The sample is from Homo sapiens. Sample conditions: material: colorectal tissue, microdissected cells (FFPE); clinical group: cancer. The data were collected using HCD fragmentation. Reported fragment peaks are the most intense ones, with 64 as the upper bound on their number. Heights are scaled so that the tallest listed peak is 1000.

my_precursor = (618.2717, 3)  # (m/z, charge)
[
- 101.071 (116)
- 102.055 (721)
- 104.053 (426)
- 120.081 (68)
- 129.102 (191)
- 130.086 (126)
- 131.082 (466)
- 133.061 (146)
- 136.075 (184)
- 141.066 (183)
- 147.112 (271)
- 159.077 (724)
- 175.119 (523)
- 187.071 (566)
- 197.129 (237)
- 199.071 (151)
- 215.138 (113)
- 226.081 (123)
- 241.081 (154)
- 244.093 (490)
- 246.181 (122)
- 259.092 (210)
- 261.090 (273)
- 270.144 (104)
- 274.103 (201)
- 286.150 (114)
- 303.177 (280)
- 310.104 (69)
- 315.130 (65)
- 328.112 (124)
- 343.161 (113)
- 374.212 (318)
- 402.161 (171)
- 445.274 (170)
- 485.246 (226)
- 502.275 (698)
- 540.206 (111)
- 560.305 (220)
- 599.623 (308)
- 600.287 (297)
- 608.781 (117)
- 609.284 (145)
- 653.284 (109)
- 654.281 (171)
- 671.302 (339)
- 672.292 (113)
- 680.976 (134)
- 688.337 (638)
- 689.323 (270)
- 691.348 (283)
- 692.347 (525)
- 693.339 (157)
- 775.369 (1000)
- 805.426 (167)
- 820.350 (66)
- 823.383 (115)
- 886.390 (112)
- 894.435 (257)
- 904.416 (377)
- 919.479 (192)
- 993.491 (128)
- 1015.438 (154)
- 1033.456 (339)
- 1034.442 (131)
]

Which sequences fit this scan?
1) SADQSSLMEESADQAQR - very strong

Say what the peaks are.
immonium Q = 101.071, immonium E = 102.055, immonium M = 104.053, a2 = 131.082, b2-H2O = 141.066, b2 = 159.077, y1 = 175.119, internal AD = 187.071, internal EE-H2O = 241.081, internal DQ = 244.093, internal EE = 259.092, internal ME = 261.090, b3 = 274.103, y2-NH3 = 286.150, y2 = 303.177, internal ADQ = 315.130, y3 = 374.212, b4 = 402.161, y4-NH3 = 485.246, y4 = 502.275, b7-H2O = 671.302, b7-NH3 = 672.292, y6 = 688.337, y7 = 775.369, b8 = 820.350, y8-H2O = 886.390, y8 = 904.416, y9-H2O = 1015.438, y9 = 1033.456

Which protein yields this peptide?
Dynamin-2 (DNM2, P50570), residues 702 to 718.

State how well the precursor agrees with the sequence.
m/z (calc) = 618.2708; error = +1.5 ppm.

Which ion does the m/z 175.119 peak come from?
Ion y1 is the peak at m/z 175.119: the last residue (R), charge 1+.

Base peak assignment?
The ion observed at m/z 775.369 is y7. It represents the last 7 residues (SADQAQR), charge 1+.